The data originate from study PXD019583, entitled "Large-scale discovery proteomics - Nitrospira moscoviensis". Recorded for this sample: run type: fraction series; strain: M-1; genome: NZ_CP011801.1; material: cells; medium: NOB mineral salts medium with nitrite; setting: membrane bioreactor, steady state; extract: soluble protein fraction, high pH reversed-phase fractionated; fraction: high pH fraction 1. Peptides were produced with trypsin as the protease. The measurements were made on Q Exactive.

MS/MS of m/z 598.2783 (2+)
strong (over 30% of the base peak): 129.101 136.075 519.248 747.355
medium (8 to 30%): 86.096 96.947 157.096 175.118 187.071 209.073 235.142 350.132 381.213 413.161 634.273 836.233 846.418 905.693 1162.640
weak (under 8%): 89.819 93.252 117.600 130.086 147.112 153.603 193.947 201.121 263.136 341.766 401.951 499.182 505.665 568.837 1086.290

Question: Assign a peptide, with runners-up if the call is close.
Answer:
  ADYVLDGTADR (confidence 0.99)

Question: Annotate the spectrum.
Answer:
86.096 → imm L/I
136.075 → imm Y
175.118 → y1
187.071 → b2
235.142 → internal YV-CO
263.136 → internal YV
350.132 → b3
519.248 → y5
634.273 → y6
747.355 → y7
846.418 → y8